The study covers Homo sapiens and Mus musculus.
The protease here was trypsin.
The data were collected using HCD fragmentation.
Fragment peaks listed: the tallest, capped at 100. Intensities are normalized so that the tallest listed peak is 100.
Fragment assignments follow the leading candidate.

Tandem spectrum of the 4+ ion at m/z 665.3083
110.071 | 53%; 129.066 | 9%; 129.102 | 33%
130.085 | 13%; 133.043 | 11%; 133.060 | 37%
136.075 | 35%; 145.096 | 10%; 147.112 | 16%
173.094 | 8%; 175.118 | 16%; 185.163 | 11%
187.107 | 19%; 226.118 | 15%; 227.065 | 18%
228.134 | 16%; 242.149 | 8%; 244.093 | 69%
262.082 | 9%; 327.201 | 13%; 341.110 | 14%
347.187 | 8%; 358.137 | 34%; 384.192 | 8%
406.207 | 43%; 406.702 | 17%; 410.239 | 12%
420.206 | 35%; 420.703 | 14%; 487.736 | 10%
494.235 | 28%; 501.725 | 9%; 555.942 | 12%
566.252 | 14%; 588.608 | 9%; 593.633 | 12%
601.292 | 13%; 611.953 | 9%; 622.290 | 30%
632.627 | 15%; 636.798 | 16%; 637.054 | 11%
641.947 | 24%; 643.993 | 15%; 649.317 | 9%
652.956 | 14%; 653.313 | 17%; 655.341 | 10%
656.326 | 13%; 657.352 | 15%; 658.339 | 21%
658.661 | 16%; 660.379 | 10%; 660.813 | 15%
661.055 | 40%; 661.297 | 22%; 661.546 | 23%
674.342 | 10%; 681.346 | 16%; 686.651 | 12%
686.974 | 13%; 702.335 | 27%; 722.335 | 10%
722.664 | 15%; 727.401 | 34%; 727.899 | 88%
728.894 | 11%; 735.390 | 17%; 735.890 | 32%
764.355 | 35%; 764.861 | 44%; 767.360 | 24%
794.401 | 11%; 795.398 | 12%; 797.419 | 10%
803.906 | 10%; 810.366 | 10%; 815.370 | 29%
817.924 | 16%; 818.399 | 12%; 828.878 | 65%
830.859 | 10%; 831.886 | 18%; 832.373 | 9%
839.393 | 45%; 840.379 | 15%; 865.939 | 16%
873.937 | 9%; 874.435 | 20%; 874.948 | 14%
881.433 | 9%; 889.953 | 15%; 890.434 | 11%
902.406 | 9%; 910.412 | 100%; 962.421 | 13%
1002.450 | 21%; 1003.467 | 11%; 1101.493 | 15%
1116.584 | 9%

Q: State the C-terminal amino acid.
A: Arginine, written R.

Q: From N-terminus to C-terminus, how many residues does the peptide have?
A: The peptide has 21 residues.

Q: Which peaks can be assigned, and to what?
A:
m/z 175.12: y1+
m/z 494.24: y4+
m/z 622.29: y5+
m/z 735.39: y6+
m/z 764.36: y12++
m/z 828.88: y13++
m/z 910.41: y14++
m/z 652.96: y15+++
m/z 686.65: y16+++
m/z 815.37: y19+++
m/z 601.29: b5+
m/z 702.34: b6+
m/z 839.39: b7+
m/z 420.21: b7++
m/z 1002.45: b8+
m/z 501.73: b8++
m/z 566.25: b9++
m/z 588.61: b14+++
m/z 962.42: b15++
m/z 641.95: b15+++
m/z 722.34: b17+++
m/z 187.11: a2+
m/z 674.34: a6+
m/z 660.81: precursor-H2O++++
m/z 661.06: precursor-NH3++++
m/z 110.07: H immonium
m/z 133.04: C(cam) immonium
m/z 136.08: Y immonium
m/z 722.66: b17+++ M+1
m/z 764.86: y12++ M+1

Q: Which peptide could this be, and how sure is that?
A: DVTRETHYENYRAQC[Carbamidomethyl]IQSMTR
Match probability: 0.99

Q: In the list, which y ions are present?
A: y1, y4, y5, y6, y12, y13, y14, y15, y16 and y19.

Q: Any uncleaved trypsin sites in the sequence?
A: Yes: after R4 and R12 (2 in all).

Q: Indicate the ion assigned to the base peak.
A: mz=910.412; ion=y14++; description=the last 14 residues (YENYRAQCIQSMTR), charge 2+

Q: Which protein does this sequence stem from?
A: Septin-4 (SEPTIN4, O43236, Homo sapiens), residues 397 to 417 (shared; other genes: 1).